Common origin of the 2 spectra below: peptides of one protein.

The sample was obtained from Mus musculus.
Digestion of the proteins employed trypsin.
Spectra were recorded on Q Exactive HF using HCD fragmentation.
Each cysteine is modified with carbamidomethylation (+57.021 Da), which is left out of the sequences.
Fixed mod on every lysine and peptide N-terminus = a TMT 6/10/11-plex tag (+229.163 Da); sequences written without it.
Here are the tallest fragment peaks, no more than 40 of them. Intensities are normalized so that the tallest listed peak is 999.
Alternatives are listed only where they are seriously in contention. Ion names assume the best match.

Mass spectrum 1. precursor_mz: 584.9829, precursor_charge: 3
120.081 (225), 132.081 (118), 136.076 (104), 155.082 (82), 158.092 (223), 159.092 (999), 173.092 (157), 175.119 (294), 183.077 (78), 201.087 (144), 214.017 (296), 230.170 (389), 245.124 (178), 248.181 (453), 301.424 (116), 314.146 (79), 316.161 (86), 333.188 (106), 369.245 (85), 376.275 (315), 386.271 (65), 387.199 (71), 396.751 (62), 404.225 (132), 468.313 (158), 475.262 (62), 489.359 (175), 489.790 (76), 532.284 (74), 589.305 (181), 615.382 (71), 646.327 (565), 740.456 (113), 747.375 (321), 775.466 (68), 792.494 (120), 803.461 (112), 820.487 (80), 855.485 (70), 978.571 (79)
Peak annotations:
- 175.12: y1 +R
- 333.19: y3 +AS
- 404.23: y4 +A
- 475.26: y5 +A
- 532.28: y6 +G
- 589.31: y7 +G
- 646.33: y8 +G
- 747.38: y9 +T
- 386.27: b1 +R
- 820.49: b5
- 158.09: y1-17
- 245.12: y2-17
- 316.16: y3-17
- 387.20: y4-17
- 468.31: b2-17
- 615.38: b3-17
- 803.46: b5-17
- 792.49: a5
- 120.08: immonium F
- 159.09: immonium W
- 230.17: cleaved tag
Candidates:
#1 RVFTSWTGGGAAASR, probability 99%

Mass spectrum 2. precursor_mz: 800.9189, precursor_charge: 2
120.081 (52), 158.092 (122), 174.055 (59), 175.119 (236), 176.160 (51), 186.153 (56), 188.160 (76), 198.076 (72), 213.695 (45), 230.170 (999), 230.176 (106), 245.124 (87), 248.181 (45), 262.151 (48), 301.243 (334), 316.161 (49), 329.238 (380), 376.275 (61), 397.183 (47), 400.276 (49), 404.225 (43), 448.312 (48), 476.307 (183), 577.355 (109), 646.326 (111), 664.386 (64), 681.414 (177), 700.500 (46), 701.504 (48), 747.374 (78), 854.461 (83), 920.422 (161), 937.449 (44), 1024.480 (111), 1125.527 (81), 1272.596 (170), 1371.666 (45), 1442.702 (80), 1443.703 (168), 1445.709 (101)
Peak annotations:
- 175.12: y1 +R
- 262.15: y2 +S
- 404.23: y4 +AA
- 646.33: y8
- 747.37: y9 +T
- 937.45: y10 +W[Trp->Kynurenin]
- 1024.48: y11 +S
- 1125.53: y12 +T
- 1272.60: y13 +F
- 329.24: b1 +V
- 476.31: b2 +F
- 577.36: b3 +T
- 664.39: b4 +S
- 854.46: b5 +W[Trp->Kynurenin]
- 158.09: y1-17
- 245.12: y2-17
- 316.16: y3-17
- 920.42: y10-17
- 301.24: a1
- 448.31: a2
- 120.08: immonium F
- 230.17: cleaved tag
Candidates:
#1 VFTSW[Trp->Kynurenin]TGGGAAASR, probability 90%

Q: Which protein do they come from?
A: Protease 1 (P15636, Achromobacter lyticus).

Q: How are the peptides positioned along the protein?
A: RVFTSWTGGGAAASR (434-448), VFTSWTGGGAAASR (435-448).

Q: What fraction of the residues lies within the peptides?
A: Out of 653 residues, 15; that is 2%.